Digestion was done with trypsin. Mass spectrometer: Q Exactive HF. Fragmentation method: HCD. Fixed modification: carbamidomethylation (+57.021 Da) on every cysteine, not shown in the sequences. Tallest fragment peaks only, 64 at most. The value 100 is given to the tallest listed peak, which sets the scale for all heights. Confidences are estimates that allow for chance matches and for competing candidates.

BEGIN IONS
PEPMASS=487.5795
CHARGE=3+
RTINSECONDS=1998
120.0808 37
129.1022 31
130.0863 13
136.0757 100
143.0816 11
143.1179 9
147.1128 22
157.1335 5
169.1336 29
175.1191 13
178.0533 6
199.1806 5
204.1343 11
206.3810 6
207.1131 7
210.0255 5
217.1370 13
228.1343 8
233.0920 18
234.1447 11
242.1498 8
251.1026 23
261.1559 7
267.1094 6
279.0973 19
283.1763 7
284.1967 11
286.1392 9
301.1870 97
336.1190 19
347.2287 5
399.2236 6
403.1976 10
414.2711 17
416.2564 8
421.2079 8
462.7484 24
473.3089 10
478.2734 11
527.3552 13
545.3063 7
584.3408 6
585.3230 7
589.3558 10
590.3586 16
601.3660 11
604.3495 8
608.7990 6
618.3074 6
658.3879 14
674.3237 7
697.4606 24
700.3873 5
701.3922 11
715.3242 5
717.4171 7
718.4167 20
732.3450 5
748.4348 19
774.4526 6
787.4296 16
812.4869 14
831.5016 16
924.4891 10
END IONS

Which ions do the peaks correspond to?
136.0757 imm Y; 175.1191 y1; 217.1370 a2; 416.2564 y3; 462.7484 y7^2; 545.3063 y4; 608.7990 y9^2; 658.3879 y5; 674.3237 y10^2; 787.4296 y6; 924.4891 y7

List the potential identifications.
LMYEHELEQLR - 0.99

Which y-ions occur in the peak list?
y1, y3, y4, y5, y6, y7, y9 and y10.